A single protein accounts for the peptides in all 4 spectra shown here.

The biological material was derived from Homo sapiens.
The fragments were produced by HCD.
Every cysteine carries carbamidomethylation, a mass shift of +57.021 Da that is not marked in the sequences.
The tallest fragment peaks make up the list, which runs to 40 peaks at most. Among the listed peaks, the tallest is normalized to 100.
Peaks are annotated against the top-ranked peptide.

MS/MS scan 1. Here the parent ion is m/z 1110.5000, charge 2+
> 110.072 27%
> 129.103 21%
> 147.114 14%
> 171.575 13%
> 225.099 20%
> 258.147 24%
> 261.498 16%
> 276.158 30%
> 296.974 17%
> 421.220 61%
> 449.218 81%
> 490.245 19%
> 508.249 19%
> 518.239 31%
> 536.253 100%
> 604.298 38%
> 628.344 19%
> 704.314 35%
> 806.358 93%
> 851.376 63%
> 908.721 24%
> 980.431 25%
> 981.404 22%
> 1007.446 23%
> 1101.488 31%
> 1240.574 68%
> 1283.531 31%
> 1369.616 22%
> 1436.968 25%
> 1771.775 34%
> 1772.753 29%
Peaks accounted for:
  147.114 y(1) +K
  276.158 y(2) +E
  604.298 y(5) +NDV
  806.358 y(7) +SD
  1240.574 y(11)
  1369.616 y(12) +E
  1771.775 y(15) +SWE
  449.218 b(4)
  536.253 b(5) +S
  851.376 b(7) +WE
  980.431 b(8) +E
  129.103 y(1)-H2O
  258.147 y(2)-H2O
  518.239 b(5)-H2O
  704.314 b(6)-H2O
  1283.531 b(11)-H2O
  421.220 a(4)
  1101.488 prec-H2O²⁺
  225.099 int SH
  110.072 imm. H
Best match: (-17.03)-QISHSWEESFSLSDNDVEK, 99%

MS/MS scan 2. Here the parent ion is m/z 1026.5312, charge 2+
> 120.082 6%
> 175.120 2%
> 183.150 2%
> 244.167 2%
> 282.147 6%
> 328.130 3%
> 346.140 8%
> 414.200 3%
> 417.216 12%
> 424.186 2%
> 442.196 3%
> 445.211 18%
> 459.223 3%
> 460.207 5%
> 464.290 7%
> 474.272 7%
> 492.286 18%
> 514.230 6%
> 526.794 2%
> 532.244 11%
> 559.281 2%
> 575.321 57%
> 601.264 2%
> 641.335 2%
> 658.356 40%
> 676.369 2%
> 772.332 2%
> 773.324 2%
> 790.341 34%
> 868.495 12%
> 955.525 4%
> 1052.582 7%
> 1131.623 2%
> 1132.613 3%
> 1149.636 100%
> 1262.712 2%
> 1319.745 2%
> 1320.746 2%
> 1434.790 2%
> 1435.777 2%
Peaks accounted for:
  175.120 y(1) +R
  474.272 y(4) +PTT
  658.356 y(6) +PS
  868.495 y(8) +PI
  955.525 y(9) +S
  1052.582 y(10) +P
  526.794 y(10)²⁺
  1149.636 y(11) +P
  575.321 y(11)²⁺
  1262.712 y(12) +L
  1319.745 y(13) +G
  346.140 b(3) +(-17.03)-QSF
  445.211 b(4) +V
  532.244 b(5) +S
  790.341 b(8) +SNG
  641.335 y(6)-NH3
  1131.623 y(11)-H2O
  1132.613 y(11)-NH3
  328.130 b(3)-H2O
  514.230 b(5)-H2O
  601.264 b(6)-H2O
  772.332 b(8)-H2O
  417.216 a(4)
  282.147 int PPS
  492.286 int PPSPI
  120.082 imm. F
  1320.746 y(13) 13C
Best match: (-17.03)-QSFVSSNGLPPSPIPSPTTR, 99%

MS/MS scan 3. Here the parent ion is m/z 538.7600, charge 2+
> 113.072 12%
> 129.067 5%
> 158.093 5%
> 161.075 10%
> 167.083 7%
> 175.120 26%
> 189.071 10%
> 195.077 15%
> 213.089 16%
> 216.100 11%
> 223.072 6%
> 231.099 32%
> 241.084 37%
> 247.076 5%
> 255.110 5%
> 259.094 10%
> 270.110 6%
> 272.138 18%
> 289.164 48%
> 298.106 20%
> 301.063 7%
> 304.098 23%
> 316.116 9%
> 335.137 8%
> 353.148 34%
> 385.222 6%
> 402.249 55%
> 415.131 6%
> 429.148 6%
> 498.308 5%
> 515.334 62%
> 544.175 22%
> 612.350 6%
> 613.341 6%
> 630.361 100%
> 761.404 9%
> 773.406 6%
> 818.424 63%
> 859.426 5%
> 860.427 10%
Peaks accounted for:
  175.120 y(1) +R
  289.164 y(2) +N
  402.249 y(3) +I
  515.334 y(4) +L
  630.361 y(5) +D
  761.404 y(6) +M
  818.424 y(7) +G
  259.094 b(2) +EE
  316.116 b(3) +G
  158.093 y(1)-NH3
  272.138 y(2)-NH3
  385.222 y(3)-NH3
  498.308 y(4)-NH3
  612.350 y(5)-H2O
  613.341 y(5)-NH3
  241.084 b(2)-H2O
  298.106 b(3)-H2O
  429.148 b(4)-H2O
  544.175 b(5)-H2O
  231.099 a(2)
  161.075 int GM-CO
  189.071 int GM
  247.076 int MD
  304.098 int GMD
Best match: EEGMDLINR, 99%

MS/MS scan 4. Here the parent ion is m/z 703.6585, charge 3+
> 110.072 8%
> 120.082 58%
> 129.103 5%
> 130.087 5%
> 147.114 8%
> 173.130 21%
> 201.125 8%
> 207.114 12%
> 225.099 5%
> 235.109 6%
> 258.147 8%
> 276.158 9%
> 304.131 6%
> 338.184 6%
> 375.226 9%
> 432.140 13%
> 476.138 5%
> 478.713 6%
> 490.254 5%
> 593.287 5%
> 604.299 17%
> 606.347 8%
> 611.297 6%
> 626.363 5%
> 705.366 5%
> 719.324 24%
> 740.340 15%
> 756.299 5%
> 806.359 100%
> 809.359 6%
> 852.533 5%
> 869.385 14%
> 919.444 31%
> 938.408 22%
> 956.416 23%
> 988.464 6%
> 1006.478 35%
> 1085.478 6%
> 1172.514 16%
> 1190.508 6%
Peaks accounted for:
  147.114 y(1) +K
  276.158 y(2) +E
  375.226 y(3) +V
  490.254 y(4) +D
  604.299 y(5) +N
  719.324 y(6) +D
  806.359 y(7) +S
  919.444 y(8) +L
  1006.478 y(9) +S
  201.125 b(2) +IS
  338.184 b(3) +H
  611.297 b(5) +SW
  740.340 b(6) +E
  869.385 b(7) +E
  956.416 b(8) +S
  478.713 b(8)²⁺
  1190.508 b(10) +FS
  129.103 y(1)-H2O
  130.087 y(1)-NH3
  258.147 y(2)-H2O
  988.464 y(9)-H2O
  593.287 b(5)-H2O
  938.408 b(8)-H2O
  1085.478 b(9)-H2O
  1172.514 b(10)-H2O
  173.130 a(2)
  207.114 int SF-CO
  225.099 int SH
  235.109 int SF
  432.140 int SDND
  110.072 imm. H
  120.082 imm. F
Best match: ISHSWEESFSLSDNDVEK, 99%

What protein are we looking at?
PPP2R1A-PPP2R2A-interacting phosphatase regulator 1 (PABIR1, Q96E09).

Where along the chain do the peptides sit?
EEGMDLINR (91-99), QISHSWEESFSLSDNDVEK (112-130), ISHSWEESFSLSDNDVEK (113-130), QSFVSSNGLPPSPIPSPTTR (162-181).

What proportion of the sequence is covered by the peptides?
They cover 48 of 287 residues (17%).